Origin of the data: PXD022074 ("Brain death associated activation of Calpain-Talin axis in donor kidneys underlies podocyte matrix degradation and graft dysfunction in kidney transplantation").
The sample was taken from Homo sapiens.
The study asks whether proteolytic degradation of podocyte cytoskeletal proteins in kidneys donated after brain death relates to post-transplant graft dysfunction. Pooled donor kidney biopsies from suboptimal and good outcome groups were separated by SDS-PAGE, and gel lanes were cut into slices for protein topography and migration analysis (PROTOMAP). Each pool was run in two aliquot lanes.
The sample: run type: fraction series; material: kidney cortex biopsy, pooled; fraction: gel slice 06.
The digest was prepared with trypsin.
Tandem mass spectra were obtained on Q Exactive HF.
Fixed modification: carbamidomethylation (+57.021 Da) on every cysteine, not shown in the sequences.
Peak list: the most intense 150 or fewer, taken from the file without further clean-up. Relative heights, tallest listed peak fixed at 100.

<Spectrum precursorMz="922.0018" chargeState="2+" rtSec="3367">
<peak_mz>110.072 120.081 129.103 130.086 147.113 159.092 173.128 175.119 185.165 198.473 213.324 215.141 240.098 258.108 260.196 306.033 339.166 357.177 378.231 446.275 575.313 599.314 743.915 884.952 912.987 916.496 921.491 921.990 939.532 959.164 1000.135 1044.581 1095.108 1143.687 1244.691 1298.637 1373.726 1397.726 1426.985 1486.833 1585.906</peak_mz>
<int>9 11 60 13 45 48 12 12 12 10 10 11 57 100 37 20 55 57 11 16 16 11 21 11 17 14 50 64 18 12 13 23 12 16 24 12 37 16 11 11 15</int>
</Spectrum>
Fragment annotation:
- 147.113: y1
- 260.196: y2
- 446.275: y3
- 575.313: y4
- 916.496: y7
- 1044.581: y8
- 1244.691: y10
- 1373.726: y11
- 1486.833: y12
- 743.915: y12^2+
- 1585.906: y13
- 258.108: b2
- 357.177: b3
- 599.314: b5
- 1397.726: b12
- 129.103: y1-H2O
- 130.086: y1-NH3
- 240.098: b2-H2O
- 339.166: b3-H2O
- 912.987: precursor-H2O^2+
- 159.092: immonium W
Best candidate: EQVLETVKNNIEWLK, probability 99%
Theoretical neutral mass: 1841.9887 Da; Share of listed intensity explained: 67%; Bond coverage: 10 of 14; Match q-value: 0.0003; Taxon: Homo sapiens; Observed mass: 1841.989 Da